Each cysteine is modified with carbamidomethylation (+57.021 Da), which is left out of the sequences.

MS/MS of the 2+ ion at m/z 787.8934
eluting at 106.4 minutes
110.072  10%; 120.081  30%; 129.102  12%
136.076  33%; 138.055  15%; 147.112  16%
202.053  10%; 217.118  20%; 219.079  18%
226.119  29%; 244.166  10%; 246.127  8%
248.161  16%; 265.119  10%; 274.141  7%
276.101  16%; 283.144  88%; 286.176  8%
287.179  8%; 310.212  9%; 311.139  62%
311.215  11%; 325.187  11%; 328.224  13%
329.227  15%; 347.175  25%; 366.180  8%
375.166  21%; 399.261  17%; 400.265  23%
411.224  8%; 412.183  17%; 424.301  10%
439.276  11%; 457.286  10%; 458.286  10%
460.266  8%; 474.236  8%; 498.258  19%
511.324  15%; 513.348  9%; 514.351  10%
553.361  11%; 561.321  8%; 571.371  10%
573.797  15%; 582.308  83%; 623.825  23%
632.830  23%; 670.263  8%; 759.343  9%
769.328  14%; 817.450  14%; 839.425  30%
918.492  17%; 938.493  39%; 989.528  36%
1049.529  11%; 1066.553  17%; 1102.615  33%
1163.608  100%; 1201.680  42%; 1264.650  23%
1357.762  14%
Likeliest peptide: FYTPQVNNISYTK
How sure: very high
Chemical formula: C73H107N17O22 | Calculated mass: 1573.7777 Da | Mass error: -3.4 ppm | Matched intensity: 55% | Bond coverage: 9 of 12 | Order not fixed by the main ion series: F1-Y2, N7-I9
Annotated peaks: 1163.608 y10, 283.144 a2, 582.308 y10++, 311.139 b2, 938.493 y8, 136.076 imm. Y, 839.425 y7, 120.081 imm. F, 226.119 int. PQ, 1264.650 y11, 623.825 y11-H2O++, 632.830 y11++, 498.258 y4, 412.183 b3, 1066.553 y9, 147.112 y1, 248.161 y2, 573.797 y10-NH3++, 129.102 y1-H2O, 1049.529 y9-NH3, 325.187 int. PQV, 265.119 int. YT, 411.224 y3

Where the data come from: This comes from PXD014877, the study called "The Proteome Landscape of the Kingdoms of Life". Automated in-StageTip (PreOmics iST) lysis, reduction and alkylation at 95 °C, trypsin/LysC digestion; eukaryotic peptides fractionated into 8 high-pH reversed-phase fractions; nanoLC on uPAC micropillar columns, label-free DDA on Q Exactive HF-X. Sample conditions: organism: Gallus gallus; fraction: high-pH fraction 7. Protease: trypsin. Fragmented using HCD.